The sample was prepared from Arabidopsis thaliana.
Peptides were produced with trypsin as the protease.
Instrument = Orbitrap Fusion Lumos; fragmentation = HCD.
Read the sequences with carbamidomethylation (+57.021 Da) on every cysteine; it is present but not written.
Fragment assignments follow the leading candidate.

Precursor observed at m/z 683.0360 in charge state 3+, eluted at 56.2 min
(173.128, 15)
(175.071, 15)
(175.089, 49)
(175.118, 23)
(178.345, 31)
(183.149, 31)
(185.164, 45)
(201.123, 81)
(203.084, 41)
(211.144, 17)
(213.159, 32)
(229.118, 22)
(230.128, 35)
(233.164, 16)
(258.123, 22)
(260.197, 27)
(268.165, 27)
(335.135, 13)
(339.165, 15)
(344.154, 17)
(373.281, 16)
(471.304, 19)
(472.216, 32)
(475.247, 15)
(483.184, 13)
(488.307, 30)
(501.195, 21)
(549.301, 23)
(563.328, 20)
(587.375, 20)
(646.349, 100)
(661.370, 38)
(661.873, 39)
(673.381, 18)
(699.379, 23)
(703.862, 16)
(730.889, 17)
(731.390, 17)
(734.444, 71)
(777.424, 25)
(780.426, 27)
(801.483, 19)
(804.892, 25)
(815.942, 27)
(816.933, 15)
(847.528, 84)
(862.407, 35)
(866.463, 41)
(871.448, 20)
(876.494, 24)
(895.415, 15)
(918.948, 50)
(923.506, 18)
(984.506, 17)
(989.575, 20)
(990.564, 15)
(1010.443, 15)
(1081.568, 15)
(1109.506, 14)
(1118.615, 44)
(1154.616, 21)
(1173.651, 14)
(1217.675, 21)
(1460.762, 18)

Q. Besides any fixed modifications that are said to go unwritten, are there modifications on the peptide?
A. None.

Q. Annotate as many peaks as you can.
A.
| m/z | ion |
|---|---|
| 563.328 | y4 |
| 777.424 | y6 +VD |
| 876.494 | y7 +V |
| 989.575 | y8 +L |
| 1118.615 | y9 +E |
| 1217.675 | y10 +V |
| 673.381 | y12++ +GA |
| 1460.762 | y13 +D |
| 730.889 | y13++ |
| 780.426 | y14++ +V |
| 815.942 | y15++ +A |
| 866.463 | y16++ +T |
| 203.084 | b2 +AM |
| 175.089 | a2 |
| 731.390 | y13++ isotope |

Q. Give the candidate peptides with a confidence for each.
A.
#1 AMLTAVDGAVELVVDRPYK [almost certain]

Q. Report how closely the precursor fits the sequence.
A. The calculated m/z comes out at 683.0346, for an error of +2.1 ppm.

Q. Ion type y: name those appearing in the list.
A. y4, y6, y7, y8, y9, y10, y12, y13, y14, y15 and y16.

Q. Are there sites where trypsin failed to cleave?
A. No, none.